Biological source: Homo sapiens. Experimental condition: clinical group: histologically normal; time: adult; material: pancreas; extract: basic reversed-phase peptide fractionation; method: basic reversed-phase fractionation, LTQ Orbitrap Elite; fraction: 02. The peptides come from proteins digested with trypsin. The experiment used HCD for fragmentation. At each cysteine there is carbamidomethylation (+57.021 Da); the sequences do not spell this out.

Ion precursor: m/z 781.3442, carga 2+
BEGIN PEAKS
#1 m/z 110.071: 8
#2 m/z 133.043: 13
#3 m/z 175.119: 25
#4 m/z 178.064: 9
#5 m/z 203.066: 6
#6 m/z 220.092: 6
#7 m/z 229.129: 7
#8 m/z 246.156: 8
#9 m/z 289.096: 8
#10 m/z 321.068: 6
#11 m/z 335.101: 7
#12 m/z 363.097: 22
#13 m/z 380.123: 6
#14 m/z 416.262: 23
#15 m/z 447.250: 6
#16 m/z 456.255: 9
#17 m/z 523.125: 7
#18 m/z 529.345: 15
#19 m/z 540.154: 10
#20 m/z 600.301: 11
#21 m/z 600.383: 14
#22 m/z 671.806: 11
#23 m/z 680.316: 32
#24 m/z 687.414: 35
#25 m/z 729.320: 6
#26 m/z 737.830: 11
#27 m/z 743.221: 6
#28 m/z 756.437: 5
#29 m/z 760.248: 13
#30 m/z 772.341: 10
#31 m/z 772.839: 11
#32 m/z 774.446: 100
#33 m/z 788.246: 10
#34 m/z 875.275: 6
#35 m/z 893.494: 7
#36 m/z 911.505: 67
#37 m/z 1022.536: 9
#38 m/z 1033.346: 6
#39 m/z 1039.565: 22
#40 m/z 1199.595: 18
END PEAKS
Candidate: SN(deam)CCQHSSALGLAR (99%)
PTMs: deamidation on N2; Explained intensity: 94%; Bond coverage: 12 of 13; Organism: Homo sapiens
Identified fragments: y8 (774.446), y9 (911.505), y7 (687.414), y12^2 (680.316), y1 (175.119), y4 (416.262), y10 (1039.565), b3 (363.097), y11 (1199.595), y5 (529.345), y6 (600.383), a6 (760.248), immonium C(cam) (133.043), y12-NH3^2 (671.806), y13^2 (737.830), prec-NH3^2 (772.839), y11^2 (600.301), prec-H2O^2 (772.341), b6 (788.246), y9^2 (456.255), y10-NH3 (1022.536), y2 (246.156), immonium H (110.071), int. CQ (289.096), y2-NH3 (229.129), a3 (335.101), y9-H2O (893.494), b4 (523.125), y13-NH3^2 (729.320), b2 (203.066), int. CC (321.068), b7 (875.275), b9 (1033.346), y9-H2O^2 (447.250), y8-H2O (756.437)